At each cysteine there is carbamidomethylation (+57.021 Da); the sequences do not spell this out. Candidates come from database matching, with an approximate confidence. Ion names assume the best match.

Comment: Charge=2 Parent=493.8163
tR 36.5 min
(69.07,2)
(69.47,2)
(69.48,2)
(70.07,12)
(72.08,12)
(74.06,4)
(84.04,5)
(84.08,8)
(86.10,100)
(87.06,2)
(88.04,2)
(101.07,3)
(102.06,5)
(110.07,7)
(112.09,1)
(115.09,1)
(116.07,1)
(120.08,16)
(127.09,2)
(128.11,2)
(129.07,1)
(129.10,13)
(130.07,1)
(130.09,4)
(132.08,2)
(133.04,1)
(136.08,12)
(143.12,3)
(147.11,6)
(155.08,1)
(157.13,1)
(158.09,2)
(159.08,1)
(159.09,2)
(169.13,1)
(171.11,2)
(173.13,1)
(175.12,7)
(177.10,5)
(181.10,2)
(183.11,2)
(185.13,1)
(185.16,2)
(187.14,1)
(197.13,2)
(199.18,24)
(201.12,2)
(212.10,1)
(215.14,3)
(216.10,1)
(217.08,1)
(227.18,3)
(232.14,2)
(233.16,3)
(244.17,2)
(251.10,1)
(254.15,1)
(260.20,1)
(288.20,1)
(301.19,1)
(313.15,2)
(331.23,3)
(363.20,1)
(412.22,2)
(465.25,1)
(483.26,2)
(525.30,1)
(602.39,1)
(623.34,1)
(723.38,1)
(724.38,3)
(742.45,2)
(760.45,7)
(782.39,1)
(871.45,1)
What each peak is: 72.08 imm(V), 74.06 imm(T), 84.08 imm(K-NH3), 86.10 imm(L/I), 129.10 y1-H2O, 130.09 y1-NH3, 143.12 int IG-CO, 147.11 y1, 157.13 int AL-CO, 159.08 int GT, 171.11 int IG, 173.13 int TV-CO, 183.11 int TV-H2O, 185.13 int AL, 199.18 a2, 201.12 int TV, 227.18 b2, 260.20 y2, 331.23 y3, 602.39 y6, 742.45 y8-H2O, 760.45 y8
Candidate peptides:
#1 LIGTATVALK (very strong)
Molecular formula: C45H83N11O13
Calculated mass: 985.6172 Da
Explained intensity: 58%
Protein: Myoferlin (MYOF, Q9NZM1)
Residues: 80-89
Protein's organism: Homo sapiens
Precursor neutral mass: 985.618 Da
Order not fixed by the main ion series: G3-T4, A5-V7

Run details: The sample was taken from Homo sapiens. The sample: strain: UM-UC-3; material: cultured cells; genotype: HDAC5 overexpression (lentiviral); health: urothelial carcinoma; medium: DMEM GlutaMAX with 10% fetal calf serum. Proteolysis was carried out with trypsin. MS/MS on Q Exactive, fragmentation by HCD.